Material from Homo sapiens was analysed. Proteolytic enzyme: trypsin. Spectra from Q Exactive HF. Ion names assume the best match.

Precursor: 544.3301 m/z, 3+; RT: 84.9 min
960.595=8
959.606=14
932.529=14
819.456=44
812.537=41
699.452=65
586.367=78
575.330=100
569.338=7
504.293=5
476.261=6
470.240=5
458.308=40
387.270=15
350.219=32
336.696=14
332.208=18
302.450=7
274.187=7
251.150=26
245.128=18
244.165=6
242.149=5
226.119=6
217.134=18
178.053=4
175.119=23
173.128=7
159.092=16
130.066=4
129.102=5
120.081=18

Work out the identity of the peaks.
* 575.330 = b6
* 586.367 = y5
* 699.452 = y6
* 819.456 = b8
* 812.537 = y7
* 458.308 = y4
* 350.219 = b3
* 251.150 = b2
* 175.119 = y1
* 120.081 = imm(F)
* 245.128 = int. PF
* 217.134 = int. PF-CO
* 332.208 = b3-H2O
* 387.270 = y3
* 959.606 = y8
* 336.696 = b7(2+)
* 932.529 = b9
* 274.187 = y2
* 569.338 = y5-NH3
* 226.119 = int. PGA
* 504.293 = b5
* 470.240 = int. PGAPF
* 242.149 = int. LQ

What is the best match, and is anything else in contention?
- HLVPGAPFLLQALVR: very high, 99%

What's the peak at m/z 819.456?
Ion b8 is the peak at m/z 819.456: the first 8 residues (HLVPGAPF), charge 1+.

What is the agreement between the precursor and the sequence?
Taking 544.3312 as the calculated m/z, the error equals -2.1 ppm.

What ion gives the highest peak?
Peak at m/z 575.330, assigned b6: the first 6 residues (HLVPGA), charge 1+.

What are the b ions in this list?
b2, b3, b5, b6, b7, b8 and b9.